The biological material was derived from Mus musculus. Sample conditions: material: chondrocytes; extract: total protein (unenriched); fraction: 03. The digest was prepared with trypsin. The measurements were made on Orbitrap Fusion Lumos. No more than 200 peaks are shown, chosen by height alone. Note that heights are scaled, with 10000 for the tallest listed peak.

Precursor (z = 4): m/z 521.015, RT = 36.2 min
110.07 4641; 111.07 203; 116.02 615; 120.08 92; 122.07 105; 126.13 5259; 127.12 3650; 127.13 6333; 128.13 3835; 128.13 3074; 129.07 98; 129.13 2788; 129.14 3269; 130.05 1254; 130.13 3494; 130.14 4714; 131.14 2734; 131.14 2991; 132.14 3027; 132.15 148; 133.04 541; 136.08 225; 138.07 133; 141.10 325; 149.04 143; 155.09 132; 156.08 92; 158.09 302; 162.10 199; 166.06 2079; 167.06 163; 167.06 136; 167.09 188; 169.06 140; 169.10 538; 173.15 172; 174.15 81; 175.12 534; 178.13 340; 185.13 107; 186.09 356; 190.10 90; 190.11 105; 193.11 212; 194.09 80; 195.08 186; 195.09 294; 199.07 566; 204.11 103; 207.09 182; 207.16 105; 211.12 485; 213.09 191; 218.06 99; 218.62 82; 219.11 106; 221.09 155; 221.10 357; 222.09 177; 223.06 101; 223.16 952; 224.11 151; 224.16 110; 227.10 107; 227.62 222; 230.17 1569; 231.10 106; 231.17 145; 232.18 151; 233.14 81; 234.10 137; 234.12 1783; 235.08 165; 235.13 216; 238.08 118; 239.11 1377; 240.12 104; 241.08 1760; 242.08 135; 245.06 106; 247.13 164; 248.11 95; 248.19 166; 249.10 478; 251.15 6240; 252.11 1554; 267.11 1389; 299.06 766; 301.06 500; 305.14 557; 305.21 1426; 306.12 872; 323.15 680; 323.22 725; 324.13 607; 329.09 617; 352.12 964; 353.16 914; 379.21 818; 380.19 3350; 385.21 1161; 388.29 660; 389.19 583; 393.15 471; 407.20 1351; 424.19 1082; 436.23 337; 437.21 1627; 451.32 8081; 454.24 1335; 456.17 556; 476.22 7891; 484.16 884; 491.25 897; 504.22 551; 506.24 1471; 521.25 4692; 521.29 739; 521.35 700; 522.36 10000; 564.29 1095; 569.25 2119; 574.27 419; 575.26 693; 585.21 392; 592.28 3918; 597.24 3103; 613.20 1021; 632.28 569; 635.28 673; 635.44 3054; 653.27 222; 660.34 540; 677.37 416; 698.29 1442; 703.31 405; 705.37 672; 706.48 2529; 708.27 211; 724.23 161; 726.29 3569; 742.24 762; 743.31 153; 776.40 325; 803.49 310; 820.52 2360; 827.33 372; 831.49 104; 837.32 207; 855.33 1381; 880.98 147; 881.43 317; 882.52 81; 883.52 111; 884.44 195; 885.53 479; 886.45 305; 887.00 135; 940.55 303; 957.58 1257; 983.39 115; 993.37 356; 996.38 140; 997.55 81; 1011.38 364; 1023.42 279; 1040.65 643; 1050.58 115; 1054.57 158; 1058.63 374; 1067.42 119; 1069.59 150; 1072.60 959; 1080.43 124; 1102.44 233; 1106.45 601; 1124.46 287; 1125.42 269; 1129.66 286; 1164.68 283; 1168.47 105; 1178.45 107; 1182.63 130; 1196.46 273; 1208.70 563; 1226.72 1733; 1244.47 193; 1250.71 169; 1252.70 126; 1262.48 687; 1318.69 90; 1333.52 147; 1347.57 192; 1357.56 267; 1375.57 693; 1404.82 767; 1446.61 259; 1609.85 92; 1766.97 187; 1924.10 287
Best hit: IHEGC[Carbamidomethyl]EEPATHNALAK[TMTpro]
Estimated confidence: 0.99
Alternative assignments: -
Calculated mass: 2080.0332 Da
Backbone bonds with an ion: 13 of 15
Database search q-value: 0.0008
Observed mass: 2080.031 Da
Marked peaks:
110.07  immonium H
111.07  immonium H M+1
126.13  reporter
127.12  reporter
127.13  reporter
128.13  reporter
128.13  reporter
129.13  reporter
129.14  reporter
130.13  reporter
130.14  reporter
131.14  reporter
131.14  reporter
132.14  reporter
132.15  reporter
133.04  immonium C(cam)
141.10  int(PA-CO)
158.09  int(NA-CO)
169.10  int(PA)
185.13  int(AL)
186.09  int(NA)
211.12  int(TH-CO)
218.06  int(GC[Carbamidomethyl])
219.11  b4²⁺
221.10  int(TH-H2O)
223.16  a2
224.11  int(HN-CO)
224.16  a2 M+1
227.10  int(EP)
233.14  b2-H2O
239.11  int(TH)
240.12  int(TH) M+1
249.10  int(HE-H2O)
251.15  b2
252.11  int(HN)
267.11  int(HE)
305.21  whole tag
306.12  int(HEG-H2O)
323.15  int(HNA)
324.13  int(HEG)
353.16  int(THN)
380.19  b3
407.20  int(PATH)
424.19  int(ATHN)
436.23  int(HNAL)
437.21  b4
451.32  y1
484.16  int(HEGC[Carbamidomethyl])
521.25  int(PATHN)
569.25  a5
592.28  int(PATHNA)
597.24  b5
635.44  y3
698.29  a6
706.48  y4
708.27  b6-H2O
726.29  b6
803.49  y5-NH3
820.52  y5
827.33  a7
837.32  b7-H2O
855.33  b7
940.55  y6-NH3
957.58  y6
1023.42  b9
1058.63  y7
1106.45  b10-H2O
1124.46  b10
1129.66  y8
1208.70  y9-H2O
1226.72  y9
1347.57  a12
1357.56  b12-H2O
1375.57  b12
1446.61  b13